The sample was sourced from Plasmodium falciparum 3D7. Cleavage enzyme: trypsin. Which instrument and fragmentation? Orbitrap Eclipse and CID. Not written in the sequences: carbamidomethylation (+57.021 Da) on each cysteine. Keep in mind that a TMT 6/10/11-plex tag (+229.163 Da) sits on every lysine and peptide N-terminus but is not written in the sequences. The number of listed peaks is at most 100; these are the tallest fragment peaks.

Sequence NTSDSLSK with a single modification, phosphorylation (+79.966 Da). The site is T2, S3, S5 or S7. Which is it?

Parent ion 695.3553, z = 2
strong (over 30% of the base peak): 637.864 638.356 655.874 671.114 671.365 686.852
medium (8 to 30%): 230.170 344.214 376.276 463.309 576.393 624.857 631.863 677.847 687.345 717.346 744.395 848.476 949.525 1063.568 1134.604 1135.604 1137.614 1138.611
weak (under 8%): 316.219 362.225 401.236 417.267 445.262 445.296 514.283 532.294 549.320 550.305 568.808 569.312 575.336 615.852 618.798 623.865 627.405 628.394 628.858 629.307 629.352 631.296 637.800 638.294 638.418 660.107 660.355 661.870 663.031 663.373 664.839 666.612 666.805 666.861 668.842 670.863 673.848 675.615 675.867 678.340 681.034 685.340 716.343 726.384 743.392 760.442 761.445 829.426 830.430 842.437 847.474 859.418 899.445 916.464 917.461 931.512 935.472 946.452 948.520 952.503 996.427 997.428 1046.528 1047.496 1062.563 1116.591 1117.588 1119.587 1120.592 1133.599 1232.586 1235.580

With the modification at S5, the peptide reads NTSDS[Phospho]LSK. Evidence: b3 at 532.294 and y4 at 743.392. Fits S5. Does not fit S3. A modification at S5 accounts for y2 at 463.309 and y3 at 576.393, whereas one at S7 does not. Take b2 at 445.262, b3 at 532.294 and y4 at 743.392: this evidence fits S5 and not T2.

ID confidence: 99%
Ion assignments: {"230.17": "tag ion", "316.22": "a1", "344.21": "b1", "376.28": "y1", "417.27": "a2", "445.26": "b2", "445.30": "y2-H2O", "463.31": "y2", "514.28": "b3-H2O", "532.29": "b3", "576.39": "y3", "629.31": "b4-H2O", "716.34": "b5-H3PO4", "743.39": "y4", "760.44": "y5-H3PO4", "829.43": "b6-H3PO4", "847.47": "y6-H3PO4", "916.46": "b7-H3PO4", "948.52": "y7-H3PO4", "996.43": "b7-H2O"}